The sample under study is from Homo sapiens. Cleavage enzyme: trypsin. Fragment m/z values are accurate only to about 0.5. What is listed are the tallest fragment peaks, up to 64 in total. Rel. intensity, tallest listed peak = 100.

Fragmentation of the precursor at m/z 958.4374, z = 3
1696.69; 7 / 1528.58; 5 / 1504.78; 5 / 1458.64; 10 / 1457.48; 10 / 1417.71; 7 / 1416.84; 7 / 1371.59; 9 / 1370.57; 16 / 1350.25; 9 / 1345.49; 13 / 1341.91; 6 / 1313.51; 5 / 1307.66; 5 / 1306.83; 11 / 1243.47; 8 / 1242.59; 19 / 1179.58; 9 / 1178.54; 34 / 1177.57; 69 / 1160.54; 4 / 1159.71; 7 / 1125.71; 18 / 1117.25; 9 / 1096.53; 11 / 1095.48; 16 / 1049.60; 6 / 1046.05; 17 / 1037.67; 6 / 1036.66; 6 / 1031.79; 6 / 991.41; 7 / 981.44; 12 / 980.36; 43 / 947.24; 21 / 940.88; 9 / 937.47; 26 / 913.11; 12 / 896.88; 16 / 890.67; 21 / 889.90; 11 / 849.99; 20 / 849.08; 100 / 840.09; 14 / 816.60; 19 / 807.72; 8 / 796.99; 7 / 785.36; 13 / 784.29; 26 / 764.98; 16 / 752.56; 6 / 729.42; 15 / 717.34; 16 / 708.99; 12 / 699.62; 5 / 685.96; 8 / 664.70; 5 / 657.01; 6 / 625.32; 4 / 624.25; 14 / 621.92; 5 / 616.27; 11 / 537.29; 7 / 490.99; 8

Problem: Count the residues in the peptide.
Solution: Its length is 28 residues.

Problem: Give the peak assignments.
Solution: 537.29 (y4), 624.25 (y5), 784.29 (y6), 980.36 (y8), 490.99 (y8^2+), 1095.48 (y9), 621.92 (y10^2+), 1313.51 (y11), 1370.57 (y12), 685.96 (y12^2+), 1457.48 (y13), 729.42 (y13^2+), 1528.58 (y14), 764.98 (y14^2+), 1696.69 (y16), 849.08 (y16^2+), 913.11 (y17^2+), 1049.60 (b11), 1177.57 (b12), 1416.84 (b15), 708.99 (b15^2+), 752.56 (b16^2+), 816.60 (b18^2+), 889.90 (b19^2+), 947.24 (b20^2+), 1125.71 (b23^2+), 1306.83 (b26^2+), 1350.25 (b27^2+), 1159.71 (b12-H2O), 1036.66 (b22-H2O^2+), 1242.59 (b25^2+ or y10), 625.32 (y5 13C), 785.36 (y6 13C), 981.44 (y8 13C), 1096.53 (y9 13C), 1178.54 (b12 13C), 1371.59 (y12 13C), 1417.71 (b15 13C), 1458.64 (y13 13C)

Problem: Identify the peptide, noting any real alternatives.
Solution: SVPAHGTTLNAQPAASGAM[Oxidation]DPVC[Carbamidomethyl]SM[Oxidation]QSR 99%

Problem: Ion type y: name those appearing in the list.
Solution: y4, y5, y6, y8, y9, y10, y11, y12, y13, y14, y16 and y17.